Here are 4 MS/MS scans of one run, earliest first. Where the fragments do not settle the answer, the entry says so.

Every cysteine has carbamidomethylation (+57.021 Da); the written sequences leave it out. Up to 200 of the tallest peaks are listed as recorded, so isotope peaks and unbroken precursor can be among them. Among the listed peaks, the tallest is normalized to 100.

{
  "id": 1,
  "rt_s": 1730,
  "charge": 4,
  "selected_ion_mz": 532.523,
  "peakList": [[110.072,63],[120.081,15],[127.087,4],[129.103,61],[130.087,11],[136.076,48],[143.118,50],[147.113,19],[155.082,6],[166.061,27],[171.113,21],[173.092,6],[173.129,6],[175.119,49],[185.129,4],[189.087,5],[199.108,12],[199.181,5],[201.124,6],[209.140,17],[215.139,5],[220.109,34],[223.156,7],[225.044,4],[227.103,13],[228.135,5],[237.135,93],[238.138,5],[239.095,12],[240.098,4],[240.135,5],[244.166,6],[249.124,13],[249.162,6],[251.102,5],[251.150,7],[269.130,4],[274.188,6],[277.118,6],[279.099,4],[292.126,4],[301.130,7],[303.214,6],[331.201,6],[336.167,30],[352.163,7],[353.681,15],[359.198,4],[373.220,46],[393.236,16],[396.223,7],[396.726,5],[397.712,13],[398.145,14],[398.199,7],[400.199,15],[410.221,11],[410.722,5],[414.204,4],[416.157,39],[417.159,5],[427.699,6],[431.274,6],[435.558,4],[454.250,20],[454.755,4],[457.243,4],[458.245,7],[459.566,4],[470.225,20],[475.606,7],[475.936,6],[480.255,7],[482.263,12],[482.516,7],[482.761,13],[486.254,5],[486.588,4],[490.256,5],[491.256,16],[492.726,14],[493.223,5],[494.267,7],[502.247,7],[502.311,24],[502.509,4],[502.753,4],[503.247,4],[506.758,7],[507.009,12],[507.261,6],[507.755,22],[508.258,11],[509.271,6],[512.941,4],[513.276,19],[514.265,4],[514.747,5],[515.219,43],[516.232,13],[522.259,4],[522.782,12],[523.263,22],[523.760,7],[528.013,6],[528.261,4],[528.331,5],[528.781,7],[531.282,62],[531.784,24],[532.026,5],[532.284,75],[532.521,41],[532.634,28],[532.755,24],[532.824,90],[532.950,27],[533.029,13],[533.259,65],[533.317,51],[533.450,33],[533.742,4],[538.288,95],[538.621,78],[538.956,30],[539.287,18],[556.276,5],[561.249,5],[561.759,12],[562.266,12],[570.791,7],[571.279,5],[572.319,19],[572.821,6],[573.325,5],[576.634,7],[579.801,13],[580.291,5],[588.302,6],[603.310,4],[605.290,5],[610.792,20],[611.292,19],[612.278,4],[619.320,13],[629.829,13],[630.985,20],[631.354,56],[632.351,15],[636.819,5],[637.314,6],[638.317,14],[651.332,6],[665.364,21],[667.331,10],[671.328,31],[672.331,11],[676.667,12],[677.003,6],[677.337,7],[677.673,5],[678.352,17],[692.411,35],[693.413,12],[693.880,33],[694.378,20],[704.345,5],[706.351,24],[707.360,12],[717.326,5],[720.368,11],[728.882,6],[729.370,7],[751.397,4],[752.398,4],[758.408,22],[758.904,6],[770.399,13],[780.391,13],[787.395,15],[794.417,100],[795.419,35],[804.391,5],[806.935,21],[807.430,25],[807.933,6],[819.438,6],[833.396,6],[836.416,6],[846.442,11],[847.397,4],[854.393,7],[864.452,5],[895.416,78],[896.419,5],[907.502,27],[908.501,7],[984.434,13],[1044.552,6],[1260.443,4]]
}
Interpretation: VHYDPEKDVHIYEAQKR, probability 99%
Explained peaks:
175.119  y(1)
303.214  y(2)
431.274  y(3)
502.311  y(4)
631.354  y(5)
794.417  y(6)
397.712  y(6)^2+
907.502  y(7)
454.250  y(7)^2+
1044.552  y(8)
522.782  y(8)^2+
572.319  y(9)^2+
629.829  y(10)^2+
693.880  y(11)^2+
758.408  y(12)^2+
806.935  y(13)^2+
538.288  y(13)^3+
576.634  y(14)^3+
630.985  y(15)^3+
676.667  y(16)^3+
507.755  y(16)^4+
237.135  b(2)
400.199  b(3)
612.278  b(5)
492.726  b(8)^2+
610.792  b(10)^2+
667.331  b(11)^2+
514.265  y(8)-17^2+
209.140  a(2)
528.261  p-17^4+
532.521  p^4+
199.108  PE-28 internal
223.156  HI-28 internal
227.103  PE internal
251.102  YD-28 internal
251.150  HI internal
279.099  YD internal
301.130  HY internal
352.163  DVH internal
416.157  HYD internal
457.243  EAQK internal
470.225  DPEK internal
480.255  KDVH internal
706.351  PEKDVH internal
110.072  imm. H
136.076  imm. Y
238.138  b(2) isotope
417.159  HYD internal isotope
454.755  y(7)^2+ isotope
493.223  b(8)^2+ isotope
538.621  y(13)^3+ isotope
538.956  y(13)^3+ 2nd isotope
539.287  y(13)^3+ 3rd isotope
572.821  y(9)^2+ isotope
573.325  y(9)^2+ 2nd isotope
611.292  b(10)^2+ isotope
677.003  y(16)^3+ isotope
677.337  y(16)^3+ 2nd isotope
677.673  y(16)^3+ 3rd isotope
694.378  y(11)^2+ isotope
707.360  PEKDVH internal isotope
758.904  y(12)^2+ isotope
795.419  y(6) isotope
807.430  y(13)^2+ isotope
807.933  y(13)^2+ 2nd isotope
908.501  y(7) isotope

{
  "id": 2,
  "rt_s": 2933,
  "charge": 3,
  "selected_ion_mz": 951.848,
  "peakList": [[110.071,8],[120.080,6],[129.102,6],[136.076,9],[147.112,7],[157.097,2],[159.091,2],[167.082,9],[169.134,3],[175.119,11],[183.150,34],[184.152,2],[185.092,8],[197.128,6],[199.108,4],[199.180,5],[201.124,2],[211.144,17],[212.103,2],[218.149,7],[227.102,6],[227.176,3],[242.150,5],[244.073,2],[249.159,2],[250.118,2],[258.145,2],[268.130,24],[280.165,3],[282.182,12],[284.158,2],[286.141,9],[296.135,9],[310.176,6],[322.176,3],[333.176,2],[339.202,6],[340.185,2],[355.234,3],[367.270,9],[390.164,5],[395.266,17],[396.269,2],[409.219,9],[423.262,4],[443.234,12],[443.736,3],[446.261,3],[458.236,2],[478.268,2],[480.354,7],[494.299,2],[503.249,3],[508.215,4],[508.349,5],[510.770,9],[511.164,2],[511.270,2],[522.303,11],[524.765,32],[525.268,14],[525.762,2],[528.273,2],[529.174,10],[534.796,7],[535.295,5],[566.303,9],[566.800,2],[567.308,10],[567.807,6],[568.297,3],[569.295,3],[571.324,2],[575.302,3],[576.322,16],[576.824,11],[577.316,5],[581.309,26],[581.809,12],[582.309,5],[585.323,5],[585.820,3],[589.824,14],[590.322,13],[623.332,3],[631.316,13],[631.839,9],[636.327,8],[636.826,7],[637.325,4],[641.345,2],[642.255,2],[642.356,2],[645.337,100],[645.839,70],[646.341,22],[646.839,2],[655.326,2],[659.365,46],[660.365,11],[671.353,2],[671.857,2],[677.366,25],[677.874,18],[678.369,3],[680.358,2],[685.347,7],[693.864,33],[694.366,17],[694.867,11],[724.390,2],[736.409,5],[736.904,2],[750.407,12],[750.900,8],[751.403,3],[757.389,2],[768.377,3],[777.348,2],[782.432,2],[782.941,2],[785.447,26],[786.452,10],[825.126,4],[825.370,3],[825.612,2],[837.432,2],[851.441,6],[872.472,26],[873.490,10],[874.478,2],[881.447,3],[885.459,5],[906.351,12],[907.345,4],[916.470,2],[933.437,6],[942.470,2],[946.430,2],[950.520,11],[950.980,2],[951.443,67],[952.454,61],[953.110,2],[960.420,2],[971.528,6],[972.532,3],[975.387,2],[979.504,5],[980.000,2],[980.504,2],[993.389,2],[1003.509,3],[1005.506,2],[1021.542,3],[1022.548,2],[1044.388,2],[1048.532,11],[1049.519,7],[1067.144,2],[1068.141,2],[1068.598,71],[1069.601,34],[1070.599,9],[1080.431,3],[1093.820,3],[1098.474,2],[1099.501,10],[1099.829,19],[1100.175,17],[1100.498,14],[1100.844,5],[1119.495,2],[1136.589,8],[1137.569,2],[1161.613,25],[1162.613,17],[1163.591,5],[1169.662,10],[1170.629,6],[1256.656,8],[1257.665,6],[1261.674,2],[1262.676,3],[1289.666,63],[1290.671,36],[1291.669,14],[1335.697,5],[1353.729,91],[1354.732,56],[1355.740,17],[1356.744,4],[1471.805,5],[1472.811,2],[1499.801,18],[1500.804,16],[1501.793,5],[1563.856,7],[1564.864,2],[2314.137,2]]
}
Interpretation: TGHILHPEYLQPLPSTPVSPIELDAK at M+1, probability 90%
Explained peaks:
147.112  y(1)
218.149  y(2)
333.176  y(3)
446.261  y(4)
575.302  y(5)
785.447  y(7)
872.472  y(8)
971.528  y(9)
1068.598  y(10)
534.796  y(10)^2+
1169.662  y(11)
585.323  y(11)^2+
1256.656  y(12)
1353.729  y(13)
677.366  y(13)^2+
1563.856  y(15)
782.432  y(15)^2+
296.135  b(3)
409.219  b(4)
522.303  b(5)
659.365  b(6)
885.459  b(8)
443.234  b(8)^2+
1048.532  b(9)
524.765  b(9)^2+
1161.613  b(10)
581.309  b(10)^2+
1289.666  b(11)
645.337  b(11)^2+
693.864  b(12)^2+
1499.801  b(13)
750.407  b(13)^2+
129.102  y(1)-18
201.124  y(2)-17
671.353  y(6)-17
576.322  y(11)-18^2+
1335.697  y(13)-18
641.345  b(6)-18
636.327  b(11)-18^2+
685.347  b(12)-17^2+
1261.674  a(11)
1471.805  a(13)
157.097  PS-28 internal
167.082  PS-18 internal
169.134  PV-28 internal
183.150  PL-28 internal
185.092  PS internal
197.128  PV internal
199.108  TP internal
199.180  IL-28 internal
211.144  PL internal
227.102  PE internal
227.176  IL internal
242.150  LQ internal
268.130  PST-18 internal
284.158  PVS internal
286.141  PST internal
322.176  PIE-18 internal
339.202  LQP internal
340.185  PIE internal
390.164  PEY internal
494.299  PVSPI internal
503.249  PEYL internal
568.297  PIELD internal
569.295  PSTPVS internal
110.071  imm. H
136.076  imm. Y
184.152  PL-28 internal isotope
443.736  b(8)^2+ isotope
525.268  b(9)^2+ isotope
535.295  y(10)^2+ isotope
576.824  y(11)-18^2+ isotope
581.809  b(10)^2+ isotope
582.309  b(10)^2+ 2nd isotope
585.820  y(11)^2+ isotope
636.826  b(11)-18^2+ isotope
637.325  b(11)-18^2+ 2nd isotope
645.839  b(11)^2+ isotope
646.341  b(11)^2+ 2nd isotope
646.839  b(11)^2+ 3rd isotope
660.365  b(6) isotope
677.874  y(13)^2+ isotope
694.366  b(12)^2+ isotope
694.867  b(12)^2+ 2nd isotope
786.452  y(7) isotope
972.532  y(9) isotope
1069.601  y(10) isotope
1070.599  y(10) 2nd isotope
1162.613  b(10) isotope
1257.665  y(12) isotope
1262.676  a(11) isotope
1290.671  b(11) isotope
1291.669  b(11) 2nd isotope
1354.732  y(13) isotope
1355.740  y(13) 2nd isotope
1356.744  y(13) 3rd isotope
1472.811  a(13) isotope
1500.804  b(13) isotope
1564.864  y(15) isotope

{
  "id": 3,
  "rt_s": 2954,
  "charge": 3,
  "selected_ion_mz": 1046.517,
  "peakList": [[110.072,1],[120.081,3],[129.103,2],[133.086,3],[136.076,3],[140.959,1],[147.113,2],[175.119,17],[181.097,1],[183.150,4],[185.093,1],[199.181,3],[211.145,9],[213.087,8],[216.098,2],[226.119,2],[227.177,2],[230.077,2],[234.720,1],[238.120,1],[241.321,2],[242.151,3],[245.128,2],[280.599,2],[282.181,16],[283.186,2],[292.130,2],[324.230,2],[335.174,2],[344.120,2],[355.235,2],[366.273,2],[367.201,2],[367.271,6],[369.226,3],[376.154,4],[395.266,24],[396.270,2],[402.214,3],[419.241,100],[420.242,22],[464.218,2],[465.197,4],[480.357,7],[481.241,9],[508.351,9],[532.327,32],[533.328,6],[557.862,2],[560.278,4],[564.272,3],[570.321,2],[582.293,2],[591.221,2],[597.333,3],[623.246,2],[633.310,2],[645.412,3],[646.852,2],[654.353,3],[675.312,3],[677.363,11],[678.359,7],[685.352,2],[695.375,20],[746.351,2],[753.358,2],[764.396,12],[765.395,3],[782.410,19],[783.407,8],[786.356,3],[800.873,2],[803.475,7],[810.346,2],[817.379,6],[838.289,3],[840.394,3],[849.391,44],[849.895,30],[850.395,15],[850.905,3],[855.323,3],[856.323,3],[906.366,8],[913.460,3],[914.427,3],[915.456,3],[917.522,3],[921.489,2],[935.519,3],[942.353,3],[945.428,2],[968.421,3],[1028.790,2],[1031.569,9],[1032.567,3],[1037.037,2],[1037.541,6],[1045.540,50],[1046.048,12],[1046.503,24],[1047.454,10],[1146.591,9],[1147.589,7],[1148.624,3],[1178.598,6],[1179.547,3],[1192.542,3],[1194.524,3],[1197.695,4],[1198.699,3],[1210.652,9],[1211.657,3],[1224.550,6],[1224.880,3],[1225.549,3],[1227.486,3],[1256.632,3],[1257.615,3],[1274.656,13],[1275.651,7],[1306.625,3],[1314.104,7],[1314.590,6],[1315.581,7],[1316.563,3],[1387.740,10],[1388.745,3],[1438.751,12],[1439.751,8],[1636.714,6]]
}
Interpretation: PGPTQTLSPNGENNNDIIQDNNGTIIPFR at M+1, probability 70%; alternatively PGPTQTLSPN[Deamidated]GENNNDIIQDNNGTIIPFR, probability 10%; alternatively other, probability 20%
Explained peaks (top candidate):
175.119  y(1)
419.241  y(3)
532.327  y(4)
645.412  y(5)
803.475  y(7)
917.522  y(8)
1031.569  y(9)
1146.591  y(10)
1274.656  y(11)
1387.740  y(12)
481.241  b(5)
582.293  b(6)
695.375  b(7)
782.410  b(8)
1636.714  b(16)
402.214  y(3)-17
1256.632  y(11)-18
1257.615  y(11)-17
913.460  y(16)-18^2+
335.174  b(4)-18
464.218  b(5)-17
564.272  b(6)-18
677.363  b(7)-18
764.396  b(8)-18
183.150  IP-28 internal
185.093  SP internal
199.181  II-28 internal
211.145  IP internal
227.177  II internal
230.077  ND internal
242.151  IQ internal
245.128  PF internal
324.230  IIP internal
344.120  NND internal
355.235  IIQ internal
120.081  imm. F
420.242  y(3) isotope
533.328  y(4) isotope
765.395  b(8)-18 isotope
783.407  b(8) isotope
1032.567  y(9) isotope
1147.589  y(10) isotope
1275.651  y(11) isotope
1388.745  y(12) isotope

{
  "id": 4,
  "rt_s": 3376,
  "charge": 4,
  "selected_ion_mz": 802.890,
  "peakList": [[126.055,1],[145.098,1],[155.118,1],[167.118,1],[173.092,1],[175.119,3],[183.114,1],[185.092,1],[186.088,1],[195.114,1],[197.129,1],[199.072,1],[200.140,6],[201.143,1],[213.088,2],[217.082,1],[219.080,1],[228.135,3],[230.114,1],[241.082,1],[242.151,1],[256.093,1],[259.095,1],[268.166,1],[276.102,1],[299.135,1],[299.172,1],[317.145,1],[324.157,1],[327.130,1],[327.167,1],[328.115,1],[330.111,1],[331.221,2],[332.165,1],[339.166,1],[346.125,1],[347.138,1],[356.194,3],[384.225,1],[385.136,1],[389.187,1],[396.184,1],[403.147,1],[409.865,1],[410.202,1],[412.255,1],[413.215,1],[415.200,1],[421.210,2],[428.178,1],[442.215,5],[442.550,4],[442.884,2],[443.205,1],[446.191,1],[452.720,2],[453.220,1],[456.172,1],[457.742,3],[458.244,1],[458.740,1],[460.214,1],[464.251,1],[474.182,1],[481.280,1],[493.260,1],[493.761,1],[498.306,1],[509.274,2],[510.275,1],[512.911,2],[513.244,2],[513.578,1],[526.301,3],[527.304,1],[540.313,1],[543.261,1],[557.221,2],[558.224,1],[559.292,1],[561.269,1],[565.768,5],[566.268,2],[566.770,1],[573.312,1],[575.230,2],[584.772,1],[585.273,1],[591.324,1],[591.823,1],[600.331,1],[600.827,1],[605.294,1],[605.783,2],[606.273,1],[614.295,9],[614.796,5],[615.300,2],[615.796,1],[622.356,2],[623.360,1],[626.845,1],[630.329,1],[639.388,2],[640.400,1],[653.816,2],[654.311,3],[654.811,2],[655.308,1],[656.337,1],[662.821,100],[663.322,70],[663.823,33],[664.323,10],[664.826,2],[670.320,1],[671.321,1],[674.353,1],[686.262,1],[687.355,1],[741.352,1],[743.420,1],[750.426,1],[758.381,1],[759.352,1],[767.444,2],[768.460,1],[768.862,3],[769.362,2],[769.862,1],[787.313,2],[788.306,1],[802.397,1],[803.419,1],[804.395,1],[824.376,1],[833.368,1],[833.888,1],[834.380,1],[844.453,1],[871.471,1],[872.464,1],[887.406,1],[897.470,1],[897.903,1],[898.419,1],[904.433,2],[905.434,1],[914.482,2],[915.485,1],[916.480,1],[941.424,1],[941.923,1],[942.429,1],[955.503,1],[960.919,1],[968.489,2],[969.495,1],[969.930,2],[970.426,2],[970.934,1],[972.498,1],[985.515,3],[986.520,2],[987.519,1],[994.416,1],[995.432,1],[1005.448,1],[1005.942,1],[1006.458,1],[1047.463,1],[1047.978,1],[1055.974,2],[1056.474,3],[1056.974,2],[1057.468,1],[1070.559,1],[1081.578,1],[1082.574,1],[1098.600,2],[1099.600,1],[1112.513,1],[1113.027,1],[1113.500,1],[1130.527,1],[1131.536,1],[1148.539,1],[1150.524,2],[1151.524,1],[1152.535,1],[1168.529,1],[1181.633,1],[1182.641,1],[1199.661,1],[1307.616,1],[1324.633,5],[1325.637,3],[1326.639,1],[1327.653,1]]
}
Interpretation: NLQGLLQM[Oxidation]AITAGSEEPDPPPEPMSEERR, probability 99%
Explained peaks:
175.119  y(1)
331.221  y(2)
904.433  y(7)
452.720  y(7)^2+
1130.527  y(9)
565.768  y(9)^2+
614.295  y(10)^2+
409.865  y(10)^3+
1324.633  y(11)
662.821  y(11)^2+
442.215  y(11)^3+
768.862  y(13)^2+
512.911  y(13)^3+
897.903  y(15)^2+
941.424  y(16)^2+
969.930  y(17)^2+
1005.448  y(18)^2+
1055.974  y(19)^2+
1112.513  y(20)^2+
228.135  b(2)
356.194  b(3)
413.215  b(4)
526.301  b(5)
639.388  b(6)
767.444  b(7)
914.482  b(8)
985.515  b(9)
1098.600  b(10)
887.406  y(7)-17
1113.500  y(9)-17
605.294  y(10)-18^2+
605.783  y(10)-17^2+
1307.616  y(11)-17
653.816  y(11)-18^2+
654.311  y(11)-17^2+
824.376  y(14)-18^2+
960.919  y(17)-18^2+
1047.463  y(19)-17^2+
339.166  b(3)-17
396.184  b(4)-17
509.274  b(5)-17
622.356  b(6)-17
968.489  b(9)-17
1081.578  b(10)-17
1181.633  b(11)-18
200.140  a(2)
498.306  a(5)
145.098  TA-28 internal
167.118  PP-28 internal
173.092  TA internal
185.092  PD-28 internal
186.088  QG internal
195.114  PP internal
199.072  SE-18 internal
213.088  PD internal
217.082  SE internal
219.080  M[Oxidation]A internal
230.114  TAG internal
241.082  EE-18 internal
242.151  LQ internal
259.095  EE internal
276.102  QM[Oxidation] internal
299.172  LQG internal
317.145  TAGS internal
324.157  PPE internal
328.115  SEE-18 internal
332.165  M[Oxidation]AI internal
346.125  SEE internal
347.138  QM[Oxidation]A internal
389.187  LQM[Oxidation] internal
403.147  GSEE internal
412.255  LQGL internal
421.210  PPPE internal
201.143  a(2) isotope
410.202  y(10)^3+ isotope
442.550  y(11)^3+ isotope
442.884  y(11)^3+ 2nd isotope
453.220  y(7)^2+ isotope
510.275  b(5)-17 isotope
513.244  y(13)^3+ isotope
513.578  y(13)^3+ 2nd isotope
527.304  b(5) isotope
566.268  y(9)^2+ isotope
566.770  y(9)^2+ 2nd isotope
614.796  y(10)^2+ isotope
615.300  y(10)^2+ 2nd isotope
615.796  y(10)^2+ 3rd isotope
623.360  b(6)-17 isotope
654.811  y(11)-17^2+ isotope
655.308  y(11)-17^2+ 2nd isotope
663.322  y(11)^2+ isotope
663.823  y(11)^2+ 2nd isotope
664.323  y(11)^2+ 3rd isotope
769.362  y(13)^2+ isotope
769.862  y(13)^2+ 2nd isotope
905.434  y(7) isotope
915.485  b(8) isotope
916.480  b(8) 2nd isotope
941.923  y(16)^2+ isotope
942.429  y(16)^2+ 2nd isotope
969.495  b(9)-17 isotope
970.426  y(17)^2+ isotope
970.934  y(17)^2+ 2nd isotope
986.520  b(9) isotope
987.519  b(9) 2nd isotope
1005.942  y(18)^2+ isotope
1056.474  y(19)^2+ isotope
1056.974  y(19)^2+ 2nd isotope
1057.468  y(19)^2+ 3rd isotope
1082.574  b(10)-17 isotope
1099.600  b(10) isotope
1131.536  y(9) isotope
1182.641  b(11)-18 isotope
1325.637  y(11) isotope
1326.639  y(11) 2nd isotope
1327.653  y(11) 3rd isotope

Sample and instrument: Source species: Homo sapiens. The proteins underwent trypsin digestion. Method used for fragmentation: HCD.